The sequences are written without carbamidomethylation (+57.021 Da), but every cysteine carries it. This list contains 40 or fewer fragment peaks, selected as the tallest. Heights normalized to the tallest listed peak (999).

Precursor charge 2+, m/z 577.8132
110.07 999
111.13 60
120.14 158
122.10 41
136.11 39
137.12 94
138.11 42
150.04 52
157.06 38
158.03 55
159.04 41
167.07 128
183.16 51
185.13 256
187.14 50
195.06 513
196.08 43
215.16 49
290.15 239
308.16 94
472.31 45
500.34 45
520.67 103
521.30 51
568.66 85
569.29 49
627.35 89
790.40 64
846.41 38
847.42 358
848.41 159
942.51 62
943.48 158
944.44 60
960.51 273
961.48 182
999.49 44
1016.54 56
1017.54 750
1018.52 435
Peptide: HGLGYSLLER[+10.0083]
Conf.: near certain, 99%
Modified residues: a heavy SILAC label on R10
Elemental formula: C45[13C]6H81N11[15N]4O15
Precursor mass error: -0.1 ppm
Explained intensity: 64%
Backbone bonds with an ion: 6 of 9
Protein match: Helicase MOV-10 (MOV10, Q9HCE1)
Protein positions: 696-705
Species: Homo sapiens
Residues the ladder does not order: S6-E9
Labelled peaks: 185.13 [y1 +R[+10.0083]], 627.35 [y5], 790.40 [y6 +Y], 847.42 [y7 +G], 960.51 [y8 +L], 1017.54 [y9 +G], 195.06 [b2 +HG], 308.16 [b3 +L], 943.48 [y8-NH3], 999.49 [y9-H2O], 290.15 [b3-H2O], 167.07 [a2 or y1-H2O], 568.66 [precursor-H2O²⁺], 136.11 [imm. Y], 848.41 [y7 13C], 944.44 [y8-NH3 13C], 961.48 [y8 13C], 1018.52 [y9 13C]

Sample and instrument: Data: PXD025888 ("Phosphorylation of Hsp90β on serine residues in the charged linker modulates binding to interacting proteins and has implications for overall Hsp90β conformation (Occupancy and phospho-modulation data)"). The sample analysed here came from Homo sapiens. Run on Orbitrap Fusion. Fragment tolerance: 0.5 m/z.